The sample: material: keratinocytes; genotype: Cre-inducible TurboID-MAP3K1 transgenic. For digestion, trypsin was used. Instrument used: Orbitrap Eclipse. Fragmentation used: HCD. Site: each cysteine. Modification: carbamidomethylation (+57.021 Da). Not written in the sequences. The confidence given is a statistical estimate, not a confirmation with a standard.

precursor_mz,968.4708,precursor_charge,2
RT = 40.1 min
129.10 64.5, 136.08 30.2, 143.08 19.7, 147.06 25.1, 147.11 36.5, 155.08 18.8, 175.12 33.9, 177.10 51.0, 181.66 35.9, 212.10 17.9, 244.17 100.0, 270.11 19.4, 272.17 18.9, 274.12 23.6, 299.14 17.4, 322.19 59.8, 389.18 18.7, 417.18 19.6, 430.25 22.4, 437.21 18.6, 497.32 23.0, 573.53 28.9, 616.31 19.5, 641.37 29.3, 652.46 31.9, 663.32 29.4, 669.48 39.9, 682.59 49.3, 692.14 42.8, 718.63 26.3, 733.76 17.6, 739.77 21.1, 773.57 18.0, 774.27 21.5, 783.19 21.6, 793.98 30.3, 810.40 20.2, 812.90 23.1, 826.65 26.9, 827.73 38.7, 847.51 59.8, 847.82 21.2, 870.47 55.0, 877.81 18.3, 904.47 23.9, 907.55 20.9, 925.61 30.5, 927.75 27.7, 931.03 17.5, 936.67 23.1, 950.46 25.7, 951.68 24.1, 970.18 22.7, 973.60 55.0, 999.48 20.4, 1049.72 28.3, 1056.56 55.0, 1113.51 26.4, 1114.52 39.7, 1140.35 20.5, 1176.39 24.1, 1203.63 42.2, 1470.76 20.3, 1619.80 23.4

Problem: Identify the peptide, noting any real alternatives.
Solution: AASSPDGFFWTQGSPKPR
Assignment confidence: near certain, 99%

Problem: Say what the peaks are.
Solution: 143.08 -> b2; 175.12 -> y1; 212.10 -> b3-H2O; 272.17 -> y2; 299.14 -> b4-H2O; 497.32 -> y4; 641.37 -> y6; 810.40 -> y14++; 870.47 -> y8; 1056.56 -> y9; 1203.63 -> y10; 1619.80 -> y14